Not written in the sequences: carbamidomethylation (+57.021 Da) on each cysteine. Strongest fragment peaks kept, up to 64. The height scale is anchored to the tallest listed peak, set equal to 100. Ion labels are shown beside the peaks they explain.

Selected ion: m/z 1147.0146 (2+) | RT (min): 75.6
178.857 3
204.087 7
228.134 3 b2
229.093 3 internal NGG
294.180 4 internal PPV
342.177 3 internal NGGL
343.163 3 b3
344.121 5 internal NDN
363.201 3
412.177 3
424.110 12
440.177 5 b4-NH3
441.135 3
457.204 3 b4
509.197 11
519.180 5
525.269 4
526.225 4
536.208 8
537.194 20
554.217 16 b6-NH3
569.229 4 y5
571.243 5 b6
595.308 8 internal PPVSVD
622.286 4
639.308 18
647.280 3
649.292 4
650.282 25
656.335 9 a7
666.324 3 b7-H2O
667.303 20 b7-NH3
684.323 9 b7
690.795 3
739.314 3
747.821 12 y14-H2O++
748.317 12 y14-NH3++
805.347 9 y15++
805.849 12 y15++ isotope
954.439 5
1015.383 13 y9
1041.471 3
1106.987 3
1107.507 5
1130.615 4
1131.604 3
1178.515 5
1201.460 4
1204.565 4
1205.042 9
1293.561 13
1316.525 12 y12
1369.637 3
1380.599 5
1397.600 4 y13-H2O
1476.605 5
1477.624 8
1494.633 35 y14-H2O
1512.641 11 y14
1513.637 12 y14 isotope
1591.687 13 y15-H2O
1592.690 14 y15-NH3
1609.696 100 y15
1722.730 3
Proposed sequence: LNDNGGLPPVSVDTEESHDSNP
Chance of being right: 90%
Runners-up: -
Modifications: none
Chemical formula: C94H145N27O40
Calculated monoisotopic mass: 2292.0142 Da
Explained intensity: 62%
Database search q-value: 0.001
From protein: Neuronal-specific septin-3 (Septin3, Q9Z1S5)
Protein positions: 329-350
Organism: Mus musculus
Precursor neutral mass: 2292.015 Da
Residues the ladder does not order: L1-N2, P9-V10, S11-D13, T14-S17, H18-P22

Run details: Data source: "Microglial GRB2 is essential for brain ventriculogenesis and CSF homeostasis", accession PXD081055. The sample was taken from Mus musculus. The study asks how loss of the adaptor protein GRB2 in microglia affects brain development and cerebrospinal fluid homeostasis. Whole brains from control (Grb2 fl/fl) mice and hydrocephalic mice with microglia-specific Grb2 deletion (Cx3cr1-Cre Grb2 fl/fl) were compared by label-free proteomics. Experimental condition: material: whole brain; genotype: wild type (Grb2 fl/fl control). The peptides result from digestion with trypsin. Instrument = Q Exactive Plus; fragmentation = HCD.